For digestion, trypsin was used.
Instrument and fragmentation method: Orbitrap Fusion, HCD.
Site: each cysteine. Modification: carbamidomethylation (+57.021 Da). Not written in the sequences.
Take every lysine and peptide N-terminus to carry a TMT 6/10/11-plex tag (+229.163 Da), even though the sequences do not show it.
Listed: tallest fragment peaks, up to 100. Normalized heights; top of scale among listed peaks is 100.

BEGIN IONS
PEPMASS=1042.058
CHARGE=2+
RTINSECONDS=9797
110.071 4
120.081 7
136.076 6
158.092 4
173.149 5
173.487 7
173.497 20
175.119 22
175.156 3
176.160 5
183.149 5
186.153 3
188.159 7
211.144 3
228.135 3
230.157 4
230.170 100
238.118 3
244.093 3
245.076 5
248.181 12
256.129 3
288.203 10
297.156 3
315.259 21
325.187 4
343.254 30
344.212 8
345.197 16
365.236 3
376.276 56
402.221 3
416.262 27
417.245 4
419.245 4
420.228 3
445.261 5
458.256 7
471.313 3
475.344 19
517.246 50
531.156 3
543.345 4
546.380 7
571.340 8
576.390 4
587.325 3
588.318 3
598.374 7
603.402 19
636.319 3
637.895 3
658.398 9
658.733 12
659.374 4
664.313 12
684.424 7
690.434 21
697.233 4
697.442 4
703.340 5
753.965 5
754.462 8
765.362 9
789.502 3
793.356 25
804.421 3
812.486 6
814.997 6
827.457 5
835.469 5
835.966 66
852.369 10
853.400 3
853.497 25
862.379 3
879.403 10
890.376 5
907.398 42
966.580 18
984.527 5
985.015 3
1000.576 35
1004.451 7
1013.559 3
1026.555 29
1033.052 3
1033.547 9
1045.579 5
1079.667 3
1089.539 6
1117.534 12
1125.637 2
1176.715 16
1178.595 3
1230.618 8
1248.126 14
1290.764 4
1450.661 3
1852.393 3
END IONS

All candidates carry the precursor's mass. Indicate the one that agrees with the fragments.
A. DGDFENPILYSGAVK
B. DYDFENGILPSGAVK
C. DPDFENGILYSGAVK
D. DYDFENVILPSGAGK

A
Matches (b and y ions) = 19 for A, 6 for B, 12 for C and 2 for D.

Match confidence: confident
Matched peaks:
* 230.170 = intact tag
* 376.276 = y(1)
* 517.246 = b(3)
* 907.398 = b(6)
* 853.497 = y(6)
* 793.356 = b(5)
* 690.434 = y(5)
* 475.344 = y(2)
* 603.402 = y(4)
* 966.580 = y(7)
* 1176.715 = y(9)
* 345.197 = b(1)
* 1117.534 = b(8)
* 664.313 = b(4)
* 879.403 = a(6)
* 765.362 = a(5)
* 1033.547 = precursor-NH3²⁺
* 1230.618 = b(9)
* 1004.451 = b(7)
* 546.380 = y(3)
* 120.081 = F immonium
* 136.076 = Y immonium
* 1089.539 = a(8)
* 890.376 = b(6)-NH3
* 1290.764 = y(10)
* 325.187 = internal NPI
* 1033.052 = precursor-H2O²⁺
* 1079.667 = y(8)
* 228.135 = internal GAV
* 636.319 = a(4)
* 402.221 = b(2)